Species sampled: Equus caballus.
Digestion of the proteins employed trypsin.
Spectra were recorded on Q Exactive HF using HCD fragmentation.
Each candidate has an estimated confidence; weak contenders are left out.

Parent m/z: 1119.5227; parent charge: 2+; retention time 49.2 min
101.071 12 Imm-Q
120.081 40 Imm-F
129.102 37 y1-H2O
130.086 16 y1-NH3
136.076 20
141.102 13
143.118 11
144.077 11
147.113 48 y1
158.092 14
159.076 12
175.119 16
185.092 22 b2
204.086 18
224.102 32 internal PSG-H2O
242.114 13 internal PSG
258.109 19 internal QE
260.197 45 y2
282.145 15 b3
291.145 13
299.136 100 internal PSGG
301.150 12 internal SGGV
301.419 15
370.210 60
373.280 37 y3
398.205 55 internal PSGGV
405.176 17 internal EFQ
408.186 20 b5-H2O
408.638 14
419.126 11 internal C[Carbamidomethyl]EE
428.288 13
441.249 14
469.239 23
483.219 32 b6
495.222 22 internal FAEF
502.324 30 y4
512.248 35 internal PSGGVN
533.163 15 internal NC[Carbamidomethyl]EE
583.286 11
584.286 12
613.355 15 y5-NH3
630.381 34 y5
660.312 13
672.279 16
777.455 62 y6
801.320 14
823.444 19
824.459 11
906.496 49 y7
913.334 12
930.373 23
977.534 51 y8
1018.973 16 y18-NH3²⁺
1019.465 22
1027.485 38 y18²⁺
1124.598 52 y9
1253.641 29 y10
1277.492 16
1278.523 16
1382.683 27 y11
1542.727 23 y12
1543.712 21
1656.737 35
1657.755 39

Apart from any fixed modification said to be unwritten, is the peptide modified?
Yes, it carries acetylation on the N-terminus and carbamidomethylation on C9.

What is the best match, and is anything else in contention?
[Acetyl]-AAPSGGVNC[Carbamidomethyl]EEFAEFQELLK (99%)

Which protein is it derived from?
Protein MIX23 (MIX23, A0A9L0S5N7), residues 60 to 79.

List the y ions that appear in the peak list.
y1, y2, y3, y4, y5, y6, y7, y8, y9, y10, y11, y12 and y18.